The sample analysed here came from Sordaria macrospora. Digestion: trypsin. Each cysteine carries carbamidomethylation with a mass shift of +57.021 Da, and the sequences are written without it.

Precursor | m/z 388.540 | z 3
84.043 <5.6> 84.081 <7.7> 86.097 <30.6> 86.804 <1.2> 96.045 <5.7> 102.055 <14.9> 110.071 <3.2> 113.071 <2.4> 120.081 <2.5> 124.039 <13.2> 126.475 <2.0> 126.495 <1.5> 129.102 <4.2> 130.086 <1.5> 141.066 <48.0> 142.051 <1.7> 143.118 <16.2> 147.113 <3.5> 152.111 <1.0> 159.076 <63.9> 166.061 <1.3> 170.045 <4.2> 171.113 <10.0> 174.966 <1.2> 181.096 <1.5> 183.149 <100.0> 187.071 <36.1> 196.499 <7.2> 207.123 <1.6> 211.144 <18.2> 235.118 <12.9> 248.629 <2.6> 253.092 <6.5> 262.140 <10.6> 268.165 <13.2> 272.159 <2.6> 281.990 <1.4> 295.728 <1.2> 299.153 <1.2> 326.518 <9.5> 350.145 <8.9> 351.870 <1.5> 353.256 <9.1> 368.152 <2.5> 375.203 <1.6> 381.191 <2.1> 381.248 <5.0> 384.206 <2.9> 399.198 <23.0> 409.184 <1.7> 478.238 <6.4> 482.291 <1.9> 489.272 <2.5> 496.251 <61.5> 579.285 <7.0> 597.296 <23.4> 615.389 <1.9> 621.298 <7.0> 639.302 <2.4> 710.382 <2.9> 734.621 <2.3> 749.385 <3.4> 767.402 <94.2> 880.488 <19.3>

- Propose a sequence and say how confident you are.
  GEPIGITPHDK
Confidence in the match: very strong, 99%

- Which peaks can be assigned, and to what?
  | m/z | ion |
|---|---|
| 84.08 | immonium K-NH3 |
| 86.10 | immonium L/I |
| 102.06 | immonium E |
| 110.07 | immonium H |
| 129.10 | y(1)-H2O |
| 130.09 | y(1)-NH3 |
| 143.12 | internal-IG-CO |
| 147.11 | y(1) |
| 159.08 | a(2) |
| 171.11 | internal-IG |
| 183.15 | internal-PI-CO |
| 187.07 | b(2) |
| 207.12 | internal-PH-CO |
| 211.14 | internal-PI |
| 235.12 | internal-PH |
| 248.63 | y(4)²⁺ |
| 253.09 | internal-HD |
| 262.14 | y(2) |
| 268.17 | internal-PIG |
| 272.16 | internal-GIT |
| 299.15 | y(5)²⁺ |
| 326.52 | y(9)³⁺ |
| 350.15 | internal-PHD |
| 375.20 | y(7)-H2O²⁺ |
| 381.19 | y(3)-H2O |
| 381.25 | internal-PIGI |
| 384.21 | y(7)²⁺ |
| 399.20 | y(3) |
| 478.24 | y(4)-H2O |
| 489.27 | y(9)²⁺ |
| 496.25 | y(4) |
| 579.29 | y(5)-H2O |
| 597.30 | y(5) |
| 710.38 | y(6) |
| 767.40 | y(7) |
| 880.49 | y(8) |